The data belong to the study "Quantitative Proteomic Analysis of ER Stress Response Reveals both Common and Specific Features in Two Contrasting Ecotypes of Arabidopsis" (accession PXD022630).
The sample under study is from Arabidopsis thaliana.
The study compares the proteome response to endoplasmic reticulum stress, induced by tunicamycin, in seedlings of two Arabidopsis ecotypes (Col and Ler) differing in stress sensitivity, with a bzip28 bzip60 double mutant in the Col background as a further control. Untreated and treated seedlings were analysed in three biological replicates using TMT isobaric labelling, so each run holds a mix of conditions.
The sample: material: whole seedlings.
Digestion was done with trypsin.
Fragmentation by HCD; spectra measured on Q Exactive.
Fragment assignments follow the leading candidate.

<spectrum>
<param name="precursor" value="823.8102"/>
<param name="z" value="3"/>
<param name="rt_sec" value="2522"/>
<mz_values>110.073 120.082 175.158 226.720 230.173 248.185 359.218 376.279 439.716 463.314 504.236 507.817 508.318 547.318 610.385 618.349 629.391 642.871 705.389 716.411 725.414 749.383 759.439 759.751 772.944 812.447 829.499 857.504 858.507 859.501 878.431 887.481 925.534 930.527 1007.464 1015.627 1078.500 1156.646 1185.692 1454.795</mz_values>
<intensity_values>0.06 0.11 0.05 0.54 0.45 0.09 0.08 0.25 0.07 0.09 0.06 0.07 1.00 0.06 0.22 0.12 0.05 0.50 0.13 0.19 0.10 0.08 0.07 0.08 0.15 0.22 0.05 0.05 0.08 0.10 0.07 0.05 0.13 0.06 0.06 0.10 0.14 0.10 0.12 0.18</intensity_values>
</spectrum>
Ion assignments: 508.318 is b5++, 642.871 is b8++, 230.173 is intact tag, 376.279 is y1, 610.385 is y3, 812.447 is y5, 716.411 is b9++, 1454.795 is y11, 772.944 is b10++, 925.534 is y6, 1185.692 is y8, 120.082 is immonium F, 1015.627 is b5, 725.414 is y4, 463.314 is y2, 359.218 is b1, 930.527 is b13++, 829.499 is b11++
Sequence: [TMT6plex]-EALK[TMT6plex]DPGDFLLSDFSK[TMT6plex] 99%
Mods: a TMT 6/10/11-plex tag on the N-terminus, a TMT 6/10/11-plex tag on K4 and a TMT 6/10/11-plex tag on K16
Share of listed intensity explained: 65%
Measured neutral mass: 2468.409 Da
Residues the ladder does not order: A2-D5, P6-D8